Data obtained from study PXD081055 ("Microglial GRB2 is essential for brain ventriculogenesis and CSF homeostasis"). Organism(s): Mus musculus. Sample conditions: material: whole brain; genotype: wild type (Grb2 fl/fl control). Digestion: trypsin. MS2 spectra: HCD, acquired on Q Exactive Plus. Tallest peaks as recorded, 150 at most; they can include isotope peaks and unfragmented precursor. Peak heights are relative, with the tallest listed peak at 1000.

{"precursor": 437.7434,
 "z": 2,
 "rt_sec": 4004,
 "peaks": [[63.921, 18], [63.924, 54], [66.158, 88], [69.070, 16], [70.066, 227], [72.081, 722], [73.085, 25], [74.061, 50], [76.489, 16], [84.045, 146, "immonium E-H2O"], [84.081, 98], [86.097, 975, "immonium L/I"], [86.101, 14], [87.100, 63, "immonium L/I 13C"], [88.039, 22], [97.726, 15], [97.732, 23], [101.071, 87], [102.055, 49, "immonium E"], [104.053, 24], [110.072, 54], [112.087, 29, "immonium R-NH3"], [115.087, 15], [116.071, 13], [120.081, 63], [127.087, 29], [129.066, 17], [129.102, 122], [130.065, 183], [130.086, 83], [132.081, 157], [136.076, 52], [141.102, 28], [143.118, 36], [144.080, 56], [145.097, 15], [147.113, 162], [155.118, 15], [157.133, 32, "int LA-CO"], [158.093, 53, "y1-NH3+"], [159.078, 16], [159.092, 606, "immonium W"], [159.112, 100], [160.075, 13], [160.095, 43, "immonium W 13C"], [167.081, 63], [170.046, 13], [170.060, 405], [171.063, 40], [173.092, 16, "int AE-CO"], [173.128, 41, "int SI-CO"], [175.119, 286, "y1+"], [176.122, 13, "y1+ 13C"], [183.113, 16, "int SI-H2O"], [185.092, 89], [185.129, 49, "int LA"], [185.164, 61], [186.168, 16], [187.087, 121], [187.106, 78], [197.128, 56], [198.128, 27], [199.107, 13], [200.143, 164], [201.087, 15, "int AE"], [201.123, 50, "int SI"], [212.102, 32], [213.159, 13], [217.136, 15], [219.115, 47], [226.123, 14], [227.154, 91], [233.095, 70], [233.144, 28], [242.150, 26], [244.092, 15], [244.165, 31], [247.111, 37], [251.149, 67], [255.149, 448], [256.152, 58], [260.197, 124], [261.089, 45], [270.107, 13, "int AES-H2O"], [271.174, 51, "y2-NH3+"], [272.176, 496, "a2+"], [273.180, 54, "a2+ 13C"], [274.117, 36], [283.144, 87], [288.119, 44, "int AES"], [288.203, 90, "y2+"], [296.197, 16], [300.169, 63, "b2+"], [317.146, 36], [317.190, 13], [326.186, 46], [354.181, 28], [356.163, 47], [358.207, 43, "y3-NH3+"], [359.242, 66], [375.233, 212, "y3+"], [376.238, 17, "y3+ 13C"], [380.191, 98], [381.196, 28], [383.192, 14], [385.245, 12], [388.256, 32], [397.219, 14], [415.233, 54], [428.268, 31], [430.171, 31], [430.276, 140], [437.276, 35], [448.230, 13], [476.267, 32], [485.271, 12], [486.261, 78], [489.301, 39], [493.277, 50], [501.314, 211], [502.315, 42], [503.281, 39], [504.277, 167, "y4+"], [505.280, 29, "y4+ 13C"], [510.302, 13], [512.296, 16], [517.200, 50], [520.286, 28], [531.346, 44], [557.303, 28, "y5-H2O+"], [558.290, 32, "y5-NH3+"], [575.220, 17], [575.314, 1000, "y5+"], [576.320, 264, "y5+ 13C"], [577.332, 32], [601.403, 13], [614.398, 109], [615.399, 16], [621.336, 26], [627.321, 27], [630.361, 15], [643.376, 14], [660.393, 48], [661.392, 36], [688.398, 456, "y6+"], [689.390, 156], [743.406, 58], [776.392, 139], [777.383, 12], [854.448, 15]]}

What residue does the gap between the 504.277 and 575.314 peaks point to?
The match is alanine (A): gap 71.037, residue mass 71.037.

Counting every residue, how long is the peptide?
A total of 7 residues.

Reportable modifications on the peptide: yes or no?
No.

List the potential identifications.
- WLAESIR: 99%

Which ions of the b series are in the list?
b2.